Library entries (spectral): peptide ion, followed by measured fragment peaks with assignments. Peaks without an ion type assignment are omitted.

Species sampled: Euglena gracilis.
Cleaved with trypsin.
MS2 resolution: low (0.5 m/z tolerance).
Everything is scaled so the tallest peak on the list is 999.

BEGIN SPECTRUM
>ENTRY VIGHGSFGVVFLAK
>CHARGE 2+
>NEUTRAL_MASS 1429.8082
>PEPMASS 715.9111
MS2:
	218.1: 97 <y2>
	331.2: 115 <y3>
	379.2: 179 <a4>
	407.2: 76 <b4>
	478.3: 187 <y4>
	551.3: 133 <b6>
	581.3: 188 <y11(2+)>
	609.8: 999 <y12(2+)>
	666.9: 400 <y13(2+)>
	706.9: 167 <prec-H2O(2+)>
	733.4: 179 <y7>
	755.4: 216 <b8>
	854.4: 500 <b9>
	855.4: 89 <b9 isotope>
	953.5: 234 <b10>
	954.5: 66 <b10 isotope>
	967.6: 164 <y9>
	968.6: 65 <y9 isotope>
	1024.6: 463 <y10>
	1025.6: 99 <y10 isotope>
	1082.6: 90 <b11-H2O>
	1083.6: 73 <b11-H2O isotope>
	1100.6: 110 <b11>
	1213.7: 81 <b12>
	1218.7: 116 <y12>
	1219.6: 67 <y12 isotope>
END SPECTRUM
Conf.: very strong, 99%